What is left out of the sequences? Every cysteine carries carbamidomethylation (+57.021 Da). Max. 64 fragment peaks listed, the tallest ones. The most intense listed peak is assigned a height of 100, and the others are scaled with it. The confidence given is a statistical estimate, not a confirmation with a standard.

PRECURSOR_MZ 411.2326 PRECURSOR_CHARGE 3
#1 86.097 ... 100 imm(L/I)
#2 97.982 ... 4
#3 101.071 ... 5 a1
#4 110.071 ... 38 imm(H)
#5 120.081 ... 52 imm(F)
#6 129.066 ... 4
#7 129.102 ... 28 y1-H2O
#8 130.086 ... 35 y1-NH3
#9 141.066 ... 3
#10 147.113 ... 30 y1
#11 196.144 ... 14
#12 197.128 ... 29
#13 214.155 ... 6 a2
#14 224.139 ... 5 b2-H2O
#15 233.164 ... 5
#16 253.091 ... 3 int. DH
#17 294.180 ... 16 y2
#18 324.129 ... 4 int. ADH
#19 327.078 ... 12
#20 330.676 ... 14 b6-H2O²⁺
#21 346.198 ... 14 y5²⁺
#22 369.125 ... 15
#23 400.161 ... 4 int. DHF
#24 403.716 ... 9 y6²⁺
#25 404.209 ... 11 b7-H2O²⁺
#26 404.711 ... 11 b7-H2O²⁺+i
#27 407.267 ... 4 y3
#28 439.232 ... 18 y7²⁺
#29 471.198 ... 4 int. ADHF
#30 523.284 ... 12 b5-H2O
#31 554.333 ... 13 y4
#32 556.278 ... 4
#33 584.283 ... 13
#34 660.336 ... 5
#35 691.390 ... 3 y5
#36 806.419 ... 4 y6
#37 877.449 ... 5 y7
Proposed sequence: QLIADHFLFK, confident, 99%
Modified residues: none; Formula: C60H90N14O14; Theoretical neutral mass: 1230.6761 Da; Mass error: -0.1 ppm; Share of listed intensity explained: 81%; Cleavages seen: 7 of 9; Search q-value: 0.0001; Neutral mass: 1230.676 Da

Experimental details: Sample species: Caenorhabditis elegans. Conditions of this sample: material: whole animals, neuronal proteins labelled by TurboID; genotype: pkc-1(nj3) loss of function; pan-neuronal TurboID; time: young adult; extract: streptavidin-enriched proteins, total peptides. The proteins underwent trypsin digestion. Mass spectrometer Q Exactive HF, fragmentation HCD.